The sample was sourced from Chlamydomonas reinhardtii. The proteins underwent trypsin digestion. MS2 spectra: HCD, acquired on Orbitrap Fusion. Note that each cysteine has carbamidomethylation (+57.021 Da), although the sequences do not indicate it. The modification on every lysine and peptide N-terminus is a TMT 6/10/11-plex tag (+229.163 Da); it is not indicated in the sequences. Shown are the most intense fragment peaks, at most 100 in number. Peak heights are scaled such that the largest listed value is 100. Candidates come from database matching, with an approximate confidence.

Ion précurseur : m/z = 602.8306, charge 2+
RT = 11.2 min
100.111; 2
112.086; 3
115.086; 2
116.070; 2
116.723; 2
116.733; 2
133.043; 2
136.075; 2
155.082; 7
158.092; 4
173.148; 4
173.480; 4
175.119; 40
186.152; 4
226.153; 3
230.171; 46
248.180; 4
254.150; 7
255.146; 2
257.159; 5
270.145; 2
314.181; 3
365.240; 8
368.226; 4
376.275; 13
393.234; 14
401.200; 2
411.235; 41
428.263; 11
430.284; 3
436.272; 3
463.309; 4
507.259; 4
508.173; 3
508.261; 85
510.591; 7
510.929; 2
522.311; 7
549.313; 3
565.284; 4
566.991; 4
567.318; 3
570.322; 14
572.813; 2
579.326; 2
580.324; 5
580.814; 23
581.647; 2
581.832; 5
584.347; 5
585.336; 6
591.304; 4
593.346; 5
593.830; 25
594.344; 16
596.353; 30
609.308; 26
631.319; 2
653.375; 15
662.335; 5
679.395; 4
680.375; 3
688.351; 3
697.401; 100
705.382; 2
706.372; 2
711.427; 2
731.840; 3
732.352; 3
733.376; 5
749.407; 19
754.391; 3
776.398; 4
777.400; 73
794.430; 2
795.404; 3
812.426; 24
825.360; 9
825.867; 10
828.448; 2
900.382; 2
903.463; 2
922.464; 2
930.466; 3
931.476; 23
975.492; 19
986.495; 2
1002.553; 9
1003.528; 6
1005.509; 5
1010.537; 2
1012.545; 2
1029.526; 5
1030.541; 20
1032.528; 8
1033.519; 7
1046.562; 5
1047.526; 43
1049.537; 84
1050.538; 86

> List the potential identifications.
YDTPAPGVR - 0.99

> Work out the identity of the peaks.
112.086 (immonium R-NH3) | 136.075 (immonium Y) | 155.082 (int. PG) | 158.092 (y1-NH3+) | 175.119 (y1+) | 230.171 (cleaved tag) | 254.150 (int. PGV) | 257.159 (y2-NH3+) | 270.145 (int. TPA) | 314.181 (y3-NH3+) | 365.240 (a1+) | 393.234 (b1+) | 411.235 (y4-NH3+) | 428.263 (y4+) | 508.261 (b2+) | 579.326 (y6-NH3+) | 591.304 (b3-H2O+) | 593.830 (precursor-H2O++) | 596.353 (y6+) | 609.308 (b3+) | 679.395 (y7-H2O+) | 680.375 (y7-NH3+) | 688.351 (b4-H2O+) | 697.401 (y7+) | 749.407 (a5+) | 777.400 (b5+) | 795.404 (y8-NH3+) | 812.426 (y8+) | 931.476 (b7+) | 1002.553 (a8+) | 1030.541 (b8+)

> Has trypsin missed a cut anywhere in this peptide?
It has none.

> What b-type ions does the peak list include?
b1, b2, b3, b5, b7 and b8.